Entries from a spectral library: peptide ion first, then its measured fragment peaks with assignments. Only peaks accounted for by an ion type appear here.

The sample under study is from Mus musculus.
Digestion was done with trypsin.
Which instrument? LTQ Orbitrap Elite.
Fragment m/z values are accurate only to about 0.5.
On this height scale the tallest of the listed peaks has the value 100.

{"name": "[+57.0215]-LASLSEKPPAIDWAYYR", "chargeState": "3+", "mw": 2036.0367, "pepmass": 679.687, "peaks": [[242.3, 100, "b2"], [311.3, 45, "b3-18"], [329.3, 35, "b3"], [501.4, 64, "y3"], [520.4, 34, "y8-18(2+)"], [572.4, 54, "y4"], [640.4, 48, "b6-18 or b12(2+)"], [733.7, 25, "b13(2+)"], [754.9, 23, "y12(2+)"], [758.5, 46, "y5"], [798.4, 90, "y13(2+)"], [873.5, 55, "y6"], [1251.8, 29, "y10"]]}
Chance of being right: 85%

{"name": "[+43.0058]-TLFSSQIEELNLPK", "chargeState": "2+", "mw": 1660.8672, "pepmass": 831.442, "peaks": [[244.3, 36, "y2"], [471.5, 42, "y4"], [707.7, 34, "b6"], [713.7, 69, "y6"], [759.6, 17, "y13(2+)"], [820.8, 57, "b7"], [842.7, 72, "y7"], [955.7, 50, "y8"], [1078.8, 18, "b9"], [1084.0, 17, "y9"], [1191.9, 41, "b10"], [1305.9, 49, "b11"], [1418.9, 100, "b12"]]}
Chance of being right: 90%